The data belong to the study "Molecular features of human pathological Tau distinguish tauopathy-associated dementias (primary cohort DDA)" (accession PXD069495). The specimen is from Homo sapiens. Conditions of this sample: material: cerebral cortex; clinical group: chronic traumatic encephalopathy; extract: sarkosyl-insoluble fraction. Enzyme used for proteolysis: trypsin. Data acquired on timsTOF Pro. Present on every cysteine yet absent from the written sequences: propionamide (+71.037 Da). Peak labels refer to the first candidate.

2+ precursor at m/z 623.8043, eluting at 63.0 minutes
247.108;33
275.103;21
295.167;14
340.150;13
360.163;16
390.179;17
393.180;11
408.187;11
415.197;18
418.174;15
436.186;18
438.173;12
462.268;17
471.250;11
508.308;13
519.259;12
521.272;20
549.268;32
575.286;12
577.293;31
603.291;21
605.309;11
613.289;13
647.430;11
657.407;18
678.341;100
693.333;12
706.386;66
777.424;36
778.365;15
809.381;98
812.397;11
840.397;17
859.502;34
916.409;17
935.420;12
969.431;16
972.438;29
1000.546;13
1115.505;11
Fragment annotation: 295.167 y2 +YL, 436.186 b5, 549.268 b6 +L, 778.365 b8 +QT, 1115.505 b11 +SSY, 418.174 b5-H2O, 935.420 b10-NH3, 408.187 a5, 521.272 a6
Ranked matches:
1) SAYGGLQTSSYL: 90%
Modified residues: none; Calculated monoisotopic mass: 1245.5877 Da; Error: +5.1 ppm; Intensity explained: 16%; Protein match: Neurofilament light polypeptide (NEFL, P07196); Residues: 422-433; Taxon: Homo sapiens; Specificity: one end was not made by the enzyme; Residues whose order the peaks leave open: S1-G5, Q7-T8